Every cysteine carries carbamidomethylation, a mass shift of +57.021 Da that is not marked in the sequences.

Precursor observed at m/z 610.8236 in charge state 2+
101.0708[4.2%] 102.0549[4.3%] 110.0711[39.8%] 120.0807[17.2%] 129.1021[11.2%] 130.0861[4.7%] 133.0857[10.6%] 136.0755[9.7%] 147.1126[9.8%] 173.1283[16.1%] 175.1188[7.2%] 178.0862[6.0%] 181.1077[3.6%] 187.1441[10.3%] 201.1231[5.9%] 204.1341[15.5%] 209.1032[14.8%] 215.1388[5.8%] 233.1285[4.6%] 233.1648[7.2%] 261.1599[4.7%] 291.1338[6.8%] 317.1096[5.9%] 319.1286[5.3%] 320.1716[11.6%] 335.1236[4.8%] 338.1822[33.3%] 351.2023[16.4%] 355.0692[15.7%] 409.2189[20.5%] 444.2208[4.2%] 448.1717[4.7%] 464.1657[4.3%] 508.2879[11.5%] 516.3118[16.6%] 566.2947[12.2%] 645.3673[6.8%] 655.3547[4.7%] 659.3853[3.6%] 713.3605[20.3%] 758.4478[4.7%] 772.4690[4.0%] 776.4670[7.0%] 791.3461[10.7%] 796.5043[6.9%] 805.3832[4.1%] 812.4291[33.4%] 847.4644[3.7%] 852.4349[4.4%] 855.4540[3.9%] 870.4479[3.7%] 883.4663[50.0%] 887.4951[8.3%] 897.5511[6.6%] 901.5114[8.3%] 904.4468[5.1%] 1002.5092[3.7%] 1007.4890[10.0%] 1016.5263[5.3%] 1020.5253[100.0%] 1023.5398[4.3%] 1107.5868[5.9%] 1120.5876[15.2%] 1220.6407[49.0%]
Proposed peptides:
1. SLHAVFSQFGK | 99%
Modified residues: none; Elemental formula: C57H85N15O15; Measured neutral mass: 1219.633 Da; Order taken from the database: S1-L2, S7-Q8
Fragment ions:
101.0708[4.2%](Imm-Q) 102.0549[4.3%](n/a) 110.0711[39.8%](Imm-H) 120.0807[17.2%](Imm-F) 129.1021[11.2%](y1-18) 130.0861[4.7%](y1-17) 133.0857[10.6%](n/a) 136.0755[9.7%](n/a) 147.1126[9.8%](y1) 173.1283[16.1%](a2) 175.1188[7.2%](n/a) 178.0862[6.0%](n/a) 181.1077[3.6%](HA-28 internal) 187.1441[10.3%](n/a) 201.1231[5.9%](b2) 204.1341[15.5%](y2) 209.1032[14.8%](HA internal) 215.1388[5.8%](n/a) 233.1285[4.6%](n/a) 233.1648[7.2%](n/a) 261.1599[4.7%](n/a) 291.1338[6.8%](n/a) 317.1096[5.9%](n/a) 319.1286[5.3%](n/a) 320.1716[11.6%](b3-18) 335.1236[4.8%](n/a) 338.1822[33.3%](b3) 351.2023[16.4%](y3) 355.0692[15.7%](n/a) 409.2189[20.5%](b4) 444.2208[4.2%](n/a) 448.1717[4.7%](n/a) 464.1657[4.3%](n/a) 508.2879[11.5%](b5) 516.3118[16.6%](n/a) 566.2947[12.2%](y5) 645.3673[6.8%](n/a) 655.3547[4.7%](b6) 659.3853[3.6%](n/a) 713.3605[20.3%](y6) 758.4478[4.7%](n/a) 772.4690[4.0%](n/a) 776.4670[7.0%](n/a) 791.3461[10.7%](n/a) 796.5043[6.9%](n/a) 805.3832[4.1%](n/a) 812.4291[33.4%](y7) 847.4644[3.7%](n/a) 852.4349[4.4%](b8-18) 855.4540[3.9%](n/a) 870.4479[3.7%](b8) 883.4663[50.0%](y8) 887.4951[8.3%](n/a) 897.5511[6.6%](n/a) 901.5114[8.3%](n/a) 904.4468[5.1%](n/a) 1002.5092[3.7%](y9-18) 1007.4890[10.0%](n/a) 1016.5263[5.3%](n/a) 1020.5253[100.0%](y9) 1023.5398[4.3%](n/a) 1107.5868[5.9%](n/a) 1120.5876[15.2%](n/a) 1220.6407[49.0%](precursor)

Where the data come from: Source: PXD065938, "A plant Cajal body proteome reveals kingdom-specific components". Sample: Nicotiana benthamiana. The sample: material: leaf nuclear fractions and isolated Cajal bodies; extract: fluorescence-activated sorted nuclei and particles, crosslink reversed; method: label-free, Orbitrap Exploris 480, top20 HCD; pooled peak list. Protein cleavage by trypsin. Where isotope peaks gave a fragment's charge, it was converted to its singly charged m/z.